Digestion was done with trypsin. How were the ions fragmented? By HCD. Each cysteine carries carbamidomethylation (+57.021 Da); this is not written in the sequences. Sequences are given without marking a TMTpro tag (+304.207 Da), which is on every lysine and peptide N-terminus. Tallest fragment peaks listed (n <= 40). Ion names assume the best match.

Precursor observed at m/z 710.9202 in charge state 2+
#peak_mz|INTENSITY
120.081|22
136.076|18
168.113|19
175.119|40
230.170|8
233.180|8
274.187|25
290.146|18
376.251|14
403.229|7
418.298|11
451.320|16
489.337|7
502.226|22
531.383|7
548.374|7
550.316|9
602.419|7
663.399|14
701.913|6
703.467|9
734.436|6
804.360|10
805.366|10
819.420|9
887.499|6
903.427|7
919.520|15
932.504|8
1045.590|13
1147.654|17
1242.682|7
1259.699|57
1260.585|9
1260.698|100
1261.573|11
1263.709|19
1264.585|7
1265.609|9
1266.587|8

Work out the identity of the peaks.
175.119: y_1 +R; 274.187: y_2 +V; 403.229: y_3 +E; 819.420: y_7; 932.504: y_8 +L; 1045.590: y_9 +L; 376.251: b_1 +A; 489.337: b_2 +L; 602.419: b_3 +L; 703.467: b_4 +T; 1147.654: b_8; 701.913: precursor-H2O++

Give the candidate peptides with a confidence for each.
ALLTVSEEVR
Posterior probability: 0.99
Other contenders: none

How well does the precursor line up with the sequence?
We calculate m/z 710.9202, so the error is 0.0 ppm.

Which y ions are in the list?
y1, y2, y3, y7, y8 and y9.

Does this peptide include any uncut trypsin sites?
None.

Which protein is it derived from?
Neurofibromin (Nf1, Q04690), residues 2443 to 2452.